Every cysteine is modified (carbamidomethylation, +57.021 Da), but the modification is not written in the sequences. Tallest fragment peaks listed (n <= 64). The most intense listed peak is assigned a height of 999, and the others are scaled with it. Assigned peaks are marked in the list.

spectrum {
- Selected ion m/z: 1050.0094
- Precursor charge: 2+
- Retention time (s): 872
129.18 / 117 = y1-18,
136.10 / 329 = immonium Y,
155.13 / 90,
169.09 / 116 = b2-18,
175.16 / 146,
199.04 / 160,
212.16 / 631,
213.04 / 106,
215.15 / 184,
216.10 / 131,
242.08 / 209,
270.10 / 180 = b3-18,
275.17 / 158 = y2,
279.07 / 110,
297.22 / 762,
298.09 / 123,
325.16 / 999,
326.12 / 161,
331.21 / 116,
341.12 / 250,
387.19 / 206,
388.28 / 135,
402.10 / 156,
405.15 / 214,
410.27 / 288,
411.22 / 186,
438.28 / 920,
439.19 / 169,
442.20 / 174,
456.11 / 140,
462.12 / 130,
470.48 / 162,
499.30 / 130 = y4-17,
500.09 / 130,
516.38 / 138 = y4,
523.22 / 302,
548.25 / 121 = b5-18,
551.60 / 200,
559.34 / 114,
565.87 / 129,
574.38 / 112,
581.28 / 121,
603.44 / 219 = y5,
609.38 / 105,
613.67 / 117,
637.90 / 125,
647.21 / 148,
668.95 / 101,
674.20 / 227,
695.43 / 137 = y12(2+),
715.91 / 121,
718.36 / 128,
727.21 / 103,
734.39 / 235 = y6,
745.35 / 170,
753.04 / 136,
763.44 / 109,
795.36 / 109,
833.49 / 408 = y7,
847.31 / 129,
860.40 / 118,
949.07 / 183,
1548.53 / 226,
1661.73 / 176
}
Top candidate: EGTYDGSWALADVMSQLKK, strong
Mods: none
Formula: C92H143N23O31S
Theoretical neutral mass: 2098.0041 Da
Mass error: +0.1 ppm
Matched intensity: 18%
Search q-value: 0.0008
Order not shown by the fragments: E1-S7, W8-D12, Q16-L17

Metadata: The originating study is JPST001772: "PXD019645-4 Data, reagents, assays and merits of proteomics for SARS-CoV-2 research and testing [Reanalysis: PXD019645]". Enzymatic digestion was performed using trypsin. The measurements were made on Orbitrap Fusion Lumos. The fragment scans are low resolution (about ±0.5 m/z).